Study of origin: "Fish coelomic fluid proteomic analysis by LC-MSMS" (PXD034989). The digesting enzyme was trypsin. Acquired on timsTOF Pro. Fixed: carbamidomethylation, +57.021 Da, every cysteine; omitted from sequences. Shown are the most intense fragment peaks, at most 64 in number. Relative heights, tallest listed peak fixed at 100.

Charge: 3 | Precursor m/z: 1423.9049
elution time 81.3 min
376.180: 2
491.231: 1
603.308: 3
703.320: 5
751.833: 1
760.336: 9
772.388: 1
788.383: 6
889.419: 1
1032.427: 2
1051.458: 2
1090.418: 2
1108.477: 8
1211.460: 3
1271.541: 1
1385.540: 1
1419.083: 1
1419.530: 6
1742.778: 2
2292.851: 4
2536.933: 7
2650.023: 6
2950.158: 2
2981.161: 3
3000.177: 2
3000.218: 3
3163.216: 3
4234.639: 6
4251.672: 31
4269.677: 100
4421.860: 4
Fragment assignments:
b3 376.180
y4 491.231
b5 603.308
y6 703.320
y7 760.336
b7 788.383
y9 1051.458
y10 1108.477
y20++ 1211.460
y11 1271.541
y15 1742.778
y19 2292.851
y21 2536.933
y22 2650.023
b25-H2O 2981.161
p 4269.677
Possible identities:
1) FDLNLGQCDEELGELDEDDCCQNTQYGYQGPDGVCR, probable, 90%
Modified residues: only the fixed ones
Chemical formula: C173H257N49O70S4
Calculated monoisotopic mass: 4268.6940 Da
Precursor error: -0.3 ppm
Matched intensity: 71%
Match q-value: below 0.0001
Source protein: Properdin (LOC116055155, A0A8C9YNH6)